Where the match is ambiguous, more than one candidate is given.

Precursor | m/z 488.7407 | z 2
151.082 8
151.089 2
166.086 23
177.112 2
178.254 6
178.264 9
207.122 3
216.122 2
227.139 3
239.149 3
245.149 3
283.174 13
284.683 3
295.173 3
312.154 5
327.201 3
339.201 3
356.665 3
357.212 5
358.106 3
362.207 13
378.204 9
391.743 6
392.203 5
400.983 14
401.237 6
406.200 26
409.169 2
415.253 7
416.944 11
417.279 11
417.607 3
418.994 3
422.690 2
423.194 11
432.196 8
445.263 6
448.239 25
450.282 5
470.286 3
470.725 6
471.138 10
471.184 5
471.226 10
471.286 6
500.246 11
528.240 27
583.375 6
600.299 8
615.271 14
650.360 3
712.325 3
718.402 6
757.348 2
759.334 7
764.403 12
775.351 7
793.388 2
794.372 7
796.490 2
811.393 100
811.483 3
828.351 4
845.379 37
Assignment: QATAQDPVF
Assignment confidence: 0.85
Alternative assignments: something else (prob. 0.15)
Mods: none
Chemical formula: C43H65N11O15
Error: +0.7 ppm
Bonds covered: 4 of 8
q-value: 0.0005
Protein's organism: Homo sapiens
Identified fragments: {"166.086": "y1", "362.207": "y3", "500.246": "b5", "615.271": "b6", "712.325": "b7", "811.393": "b8", "793.388": "b8-H2O", "794.372": "b8-NH3", "312.154": "internal-DPV"}

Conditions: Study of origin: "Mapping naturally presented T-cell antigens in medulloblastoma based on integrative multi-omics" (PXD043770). Taxonomy: Homo sapiens. A protease was not used on the sample before the peptides were measured. Fragmentation was carried out by CID, with Orbitrap Fusion Lumos as the instrument.